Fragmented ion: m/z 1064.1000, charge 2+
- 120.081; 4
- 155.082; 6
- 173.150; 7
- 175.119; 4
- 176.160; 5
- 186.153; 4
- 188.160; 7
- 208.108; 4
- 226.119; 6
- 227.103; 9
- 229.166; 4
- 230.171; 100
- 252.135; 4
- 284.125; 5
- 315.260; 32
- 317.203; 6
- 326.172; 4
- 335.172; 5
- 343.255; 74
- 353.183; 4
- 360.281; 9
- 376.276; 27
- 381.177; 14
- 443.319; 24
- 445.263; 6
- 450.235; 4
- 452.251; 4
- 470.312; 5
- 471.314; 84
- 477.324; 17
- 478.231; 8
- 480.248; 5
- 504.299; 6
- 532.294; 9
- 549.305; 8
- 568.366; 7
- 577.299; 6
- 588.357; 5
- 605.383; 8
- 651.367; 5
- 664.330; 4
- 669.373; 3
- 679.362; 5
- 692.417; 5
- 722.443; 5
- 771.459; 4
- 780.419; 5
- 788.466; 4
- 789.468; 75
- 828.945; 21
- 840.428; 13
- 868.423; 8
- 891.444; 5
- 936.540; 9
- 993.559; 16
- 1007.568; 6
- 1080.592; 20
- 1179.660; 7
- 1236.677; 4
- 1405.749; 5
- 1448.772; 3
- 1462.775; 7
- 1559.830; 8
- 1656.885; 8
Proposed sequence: [TMT6plex]-LQPPGPEVSGFPSQTK[TMT6plex] 99%
Matched intensity: 80%
Bond coverage: 14 of 15
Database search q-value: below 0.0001
Source protein: Myotilin (Myot, Q9JIF9)
Residues: 21-36
Marked peaks:
F immonium	120.081
internal PG	155.082
internal QP	226.119
internal PE	227.103
cleaved tag	230.171
internal PPG	252.135
internal GPE	284.125
a1	315.260
internal PEV	326.172
b1	343.255
y1	376.276
internal PGPE	381.177
a2	443.319
b2	471.314
y2	477.324
internal PPGPE	478.231
internal PGPEV	480.248
b3	568.366
internal PPGPEV	577.299
y3-NH3	588.357
y3	605.383
y4	692.417
b5	722.443
y5-H2O	771.459
y13++	780.419
y5	789.468
y14++	828.945
y6	936.540
y7	993.559
y8	1080.592
y9	1179.660
y11	1405.749
y12	1462.775
y13	1559.830
y14	1656.885

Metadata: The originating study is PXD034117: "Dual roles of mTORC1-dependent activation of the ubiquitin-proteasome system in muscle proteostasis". Source organism: Mus musculus. Conditions of this sample: material: skeletal muscle. The enzyme used for digestion was trypsin. Instrument = Q Exactive HF.